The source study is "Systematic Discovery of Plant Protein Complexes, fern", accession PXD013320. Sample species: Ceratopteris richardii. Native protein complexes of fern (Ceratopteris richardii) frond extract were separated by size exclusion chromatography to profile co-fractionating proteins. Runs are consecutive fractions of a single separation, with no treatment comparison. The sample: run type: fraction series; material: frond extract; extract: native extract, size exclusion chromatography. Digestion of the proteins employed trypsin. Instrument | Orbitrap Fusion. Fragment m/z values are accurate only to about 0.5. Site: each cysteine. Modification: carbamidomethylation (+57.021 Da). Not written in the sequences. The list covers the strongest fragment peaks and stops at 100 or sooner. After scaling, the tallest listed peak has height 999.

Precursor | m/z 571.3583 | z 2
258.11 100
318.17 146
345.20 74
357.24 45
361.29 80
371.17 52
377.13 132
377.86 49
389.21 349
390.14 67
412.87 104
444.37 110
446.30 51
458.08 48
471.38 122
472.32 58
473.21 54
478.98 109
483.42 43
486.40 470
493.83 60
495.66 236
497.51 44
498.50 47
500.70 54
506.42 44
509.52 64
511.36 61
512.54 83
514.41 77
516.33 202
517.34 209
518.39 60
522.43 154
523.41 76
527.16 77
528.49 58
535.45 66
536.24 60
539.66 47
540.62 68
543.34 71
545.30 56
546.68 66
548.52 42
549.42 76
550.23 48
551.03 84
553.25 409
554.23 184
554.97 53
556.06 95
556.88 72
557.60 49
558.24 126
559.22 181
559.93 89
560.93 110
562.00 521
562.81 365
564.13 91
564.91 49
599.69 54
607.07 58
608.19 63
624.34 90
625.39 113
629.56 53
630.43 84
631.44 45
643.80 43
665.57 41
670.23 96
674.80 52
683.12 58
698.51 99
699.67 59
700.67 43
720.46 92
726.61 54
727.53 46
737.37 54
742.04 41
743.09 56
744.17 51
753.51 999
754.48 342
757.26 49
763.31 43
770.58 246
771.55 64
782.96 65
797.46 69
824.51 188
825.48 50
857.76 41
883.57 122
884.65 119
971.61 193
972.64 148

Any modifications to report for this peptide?
The answer is no.

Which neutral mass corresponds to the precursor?
With 1.00728 as the proton mass, (m/z − 1.00728) × 2 = 1140.702 Da.

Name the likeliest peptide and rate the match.
GIFAPLVVVAR 0.99

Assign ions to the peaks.
  318.17 b3+
  345.20 y3+
  361.29 a4+
  371.17 b4-H2O+
  389.21 b4+
  390.14 b4+ iso1
  412.87 y8++
  444.37 y4+
  486.40 y9++ or b5+
  543.34 y5+
  562.00 precursor-H2O++
  698.51 b7+
  699.67 b7+ iso1
  753.51 y7+
  754.48 y7+ iso1
  797.46 b8+
  824.51 y8+
  825.48 y8+ iso1
  971.61 y9+
  972.64 y9+ iso1